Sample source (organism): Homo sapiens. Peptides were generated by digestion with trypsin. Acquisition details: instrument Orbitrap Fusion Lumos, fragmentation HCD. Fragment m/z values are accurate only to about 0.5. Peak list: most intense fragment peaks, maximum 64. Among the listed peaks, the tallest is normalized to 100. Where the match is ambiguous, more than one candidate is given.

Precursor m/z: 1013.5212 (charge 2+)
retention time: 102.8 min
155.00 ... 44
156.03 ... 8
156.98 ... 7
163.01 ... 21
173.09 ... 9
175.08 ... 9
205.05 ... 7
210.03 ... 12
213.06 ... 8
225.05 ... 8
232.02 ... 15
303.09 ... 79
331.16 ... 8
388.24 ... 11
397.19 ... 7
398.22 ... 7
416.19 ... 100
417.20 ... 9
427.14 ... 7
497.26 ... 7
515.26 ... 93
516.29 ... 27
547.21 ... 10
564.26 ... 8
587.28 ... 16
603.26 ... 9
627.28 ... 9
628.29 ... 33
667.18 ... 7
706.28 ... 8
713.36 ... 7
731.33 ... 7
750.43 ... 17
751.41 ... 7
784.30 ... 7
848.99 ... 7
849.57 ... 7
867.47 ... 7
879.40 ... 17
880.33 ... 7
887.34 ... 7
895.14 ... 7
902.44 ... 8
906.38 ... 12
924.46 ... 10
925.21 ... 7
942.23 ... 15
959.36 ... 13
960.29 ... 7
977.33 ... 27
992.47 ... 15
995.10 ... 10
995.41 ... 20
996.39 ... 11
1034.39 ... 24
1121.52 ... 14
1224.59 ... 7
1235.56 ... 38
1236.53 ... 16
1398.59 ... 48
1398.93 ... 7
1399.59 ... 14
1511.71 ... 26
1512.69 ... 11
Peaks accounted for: 388.24 = y4, 516.29 = y5, 587.28 = y6, 750.43 = y7, 879.40 = y8, 992.47 = y9, 1121.52 = y10, 1235.56 = y11, 1398.59 = y12, 1511.71 = y13, 232.02 = b2, 303.09 = b3, 416.19 = b4, 515.26 = b5, 628.29 = b6, 1034.39 = b9, 398.22 = b4-H2O, 497.26 = b5-H2O, 887.34 = b8-H2O, 417.20 = b4 isotope, 751.41 = y7 isotope, 880.33 = y8 isotope, 1236.53 = y11 isotope, 1512.69 = y13 isotope
Potential peptides:
#1 (carb)-GMALVLYNEIEYAQAAVK - 90%
PTMs: carbamylation on the N-terminus | Monoisotopic mass: 2025.0241 Da | Bond coverage: 13 of 17 | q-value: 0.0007 | Species: Homo sapiens | Neutral mass: 2025.028 Da